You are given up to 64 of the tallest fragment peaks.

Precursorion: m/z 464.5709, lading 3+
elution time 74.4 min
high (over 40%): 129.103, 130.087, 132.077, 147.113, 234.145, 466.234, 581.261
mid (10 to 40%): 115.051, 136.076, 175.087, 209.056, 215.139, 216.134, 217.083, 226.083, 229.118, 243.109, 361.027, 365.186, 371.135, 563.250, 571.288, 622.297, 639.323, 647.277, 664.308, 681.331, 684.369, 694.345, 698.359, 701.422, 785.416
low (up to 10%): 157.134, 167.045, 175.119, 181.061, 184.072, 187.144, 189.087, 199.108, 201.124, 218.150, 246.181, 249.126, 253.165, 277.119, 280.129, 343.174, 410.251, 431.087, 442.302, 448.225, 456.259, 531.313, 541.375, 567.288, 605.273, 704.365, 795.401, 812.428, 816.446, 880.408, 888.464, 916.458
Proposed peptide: NQLRGELDTMSK [99%]
Modified residues: none
Calculated mass: 1390.6875 Da
Mass error: +2.4 ppm
From protein: Centromere protein F (CENPF, P49454)
Protein positions: 1961-1972
Measured neutral mass: 1390.691 Da
Interpreted peaks: y1 (147.113), y2 (234.145), y3 (365.186), y4 (466.234), y5 (581.261), y6 (694.345), y8 (880.408), b2 (243.109), b6 (698.359), y1-H2O (129.103), y1-NH3 (130.087), y2-H2O (216.134), y4-H2O (448.225), y5-H2O (563.250), b2-NH3 (226.083), b6-NH3 (681.331), int(DT-CO) (189.087), int(LD-CO) (201.124), int(DT) (217.083), int(LD) (229.118), int(RGE) (343.174), int(LRGE) (456.259)

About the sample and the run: The sample under study is from Homo sapiens. Conditions of this sample: strain: HEK293T; material: cells; method: Q Exactive, data-dependent MS/MS. Digestion: trypsin. How were the ions fragmented? By HCD.